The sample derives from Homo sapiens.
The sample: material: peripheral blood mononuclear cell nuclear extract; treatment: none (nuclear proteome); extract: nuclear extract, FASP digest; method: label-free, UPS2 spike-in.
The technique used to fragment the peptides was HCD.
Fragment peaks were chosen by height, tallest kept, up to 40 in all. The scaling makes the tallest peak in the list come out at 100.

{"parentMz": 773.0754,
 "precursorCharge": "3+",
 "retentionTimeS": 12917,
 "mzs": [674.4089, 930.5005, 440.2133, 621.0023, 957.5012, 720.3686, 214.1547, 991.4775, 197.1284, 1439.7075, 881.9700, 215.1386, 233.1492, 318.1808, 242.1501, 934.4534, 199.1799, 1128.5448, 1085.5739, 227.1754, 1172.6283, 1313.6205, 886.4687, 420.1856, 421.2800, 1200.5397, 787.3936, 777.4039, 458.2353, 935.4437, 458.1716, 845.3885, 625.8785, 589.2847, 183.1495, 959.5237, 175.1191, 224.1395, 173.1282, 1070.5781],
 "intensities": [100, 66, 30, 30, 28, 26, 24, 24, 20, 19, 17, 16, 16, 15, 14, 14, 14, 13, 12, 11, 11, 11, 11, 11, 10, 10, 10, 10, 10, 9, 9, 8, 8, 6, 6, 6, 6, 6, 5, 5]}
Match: QLTDPPILPLTHGPTGGFNWR
Reliability: high
PTMs: none
Chemical formula: C107H161N29O29
Calculated monoisotopic mass: 2316.2015 Da
Precursor mass error: +1.2 ppm
Intensity explained: 40%
From protein: Ubiquitin-associated and SH3 domain-containing protein B (UBASH3B, Q8TF42)
Stretches of unproven order: Q1-L2, T3-D4, P6-L8, P9-T11, P14-W20
Peaks accounted for:
  175.12 y1
  214.15 a2
  224.14 b2-H2O
  242.15 b2
  421.28 internal PPIL
  440.21 b4-H2O
  720.37 y13 2+
  881.97 y16 2+
  930.50 y17 2+
  934.45 y8
  991.48 y9
  1128.54 y10
  1439.71 y13